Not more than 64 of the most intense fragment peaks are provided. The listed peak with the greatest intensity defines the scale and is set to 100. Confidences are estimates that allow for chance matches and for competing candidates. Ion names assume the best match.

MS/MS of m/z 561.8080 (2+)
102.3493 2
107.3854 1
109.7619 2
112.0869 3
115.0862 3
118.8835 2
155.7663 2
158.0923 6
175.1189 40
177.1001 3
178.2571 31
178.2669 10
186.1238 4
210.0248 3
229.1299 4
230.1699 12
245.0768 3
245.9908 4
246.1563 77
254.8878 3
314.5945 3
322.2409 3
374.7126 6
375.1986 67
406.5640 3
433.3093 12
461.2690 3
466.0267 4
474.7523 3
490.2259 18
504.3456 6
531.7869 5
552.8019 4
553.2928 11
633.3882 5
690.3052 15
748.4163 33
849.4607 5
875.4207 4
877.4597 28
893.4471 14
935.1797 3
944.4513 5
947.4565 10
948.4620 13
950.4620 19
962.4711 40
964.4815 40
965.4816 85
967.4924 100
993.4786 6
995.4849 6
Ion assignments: [(175.1189, "y1 +R"), (246.1563, "y2 +A"), (375.1986, "y3 +E"), (490.2259, "y4 +D"), (690.3052, "y6 +AE"), (433.3093, "b1 +[TMTpro]-K"), (504.3456, "b2 +A"), (633.3882, "b3 +E"), (748.4163, "b4 +D"), (374.7126, "b4++"), (877.4597, "b5 +E"), (474.7523, "b6++ +A"), (158.0923, "y1-NH3"), (229.1299, "y2-NH3"), (849.4607, "a5"), (552.8019, "precursor-H2O++"), (553.2928, "precursor-NH3++"), (245.0768, "internal ED"), (112.0869, "imm R-NH3")]
Assignment: [TMTpro]-KAEDEAR
Match confidence: favoured, 75%
Lower-ranked matches: K[TMTpro]AEDEAR (outside chance, 10%); other (outside chance, 15%)
Protein match: Troponin T, cardiac muscle (Tnnt2, P50752)
Position in protein: 180-186
Protein's organism: Mus musculus

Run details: The sample comes from Mus musculus. Conditions of this sample: material: heart. Proteins were proteolysed with trypsin. Data were collected with HCD fragmentation on Orbitrap Fusion Lumos.